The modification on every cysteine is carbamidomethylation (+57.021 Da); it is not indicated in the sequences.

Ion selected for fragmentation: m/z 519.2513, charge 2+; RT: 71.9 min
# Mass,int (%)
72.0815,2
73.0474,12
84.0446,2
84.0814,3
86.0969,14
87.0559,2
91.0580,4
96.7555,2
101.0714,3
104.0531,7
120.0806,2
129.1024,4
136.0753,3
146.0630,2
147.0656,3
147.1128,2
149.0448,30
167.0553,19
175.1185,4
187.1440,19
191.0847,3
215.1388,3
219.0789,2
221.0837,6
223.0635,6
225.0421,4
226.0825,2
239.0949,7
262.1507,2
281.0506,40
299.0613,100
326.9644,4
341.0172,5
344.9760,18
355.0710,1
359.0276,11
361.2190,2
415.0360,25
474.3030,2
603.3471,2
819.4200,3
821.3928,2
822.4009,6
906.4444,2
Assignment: MSSEEIVSR
Posterior probability: 0.90
Could also be: none
Modified residues: none | Elemental formula: C41H72N12O17S | Calculated monoisotopic mass: 1036.4859 Da | Intensity explained: 12% | Bonds covered: 7 of 8 | From protein: AAA+ ATPase domain-containing protein (TRIADDRAFT_49668, B3RLD8) | Residues: 1-9 | Measured neutral mass: 1036.488 Da
Explained peaks: 86.0969 Imm-L/I, 104.0531 Imm-M, 175.1185 y1, 191.0847 a2, 819.4200 y7, 906.4444 y8, 603.3471 y5, 262.1507 y2, 72.0815 Imm-V, 474.3030 y4, 219.0789 b2, 361.2190 y3, 84.0446 Imm-E-18

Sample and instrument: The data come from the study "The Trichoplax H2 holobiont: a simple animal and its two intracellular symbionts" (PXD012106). The sample comes from Trichoplax sp. H2. Recorded for this sample: material: whole animals. Proteins were subjected to digestion with trypsin. Instrument: Q Exactive; fragmentation: HCD.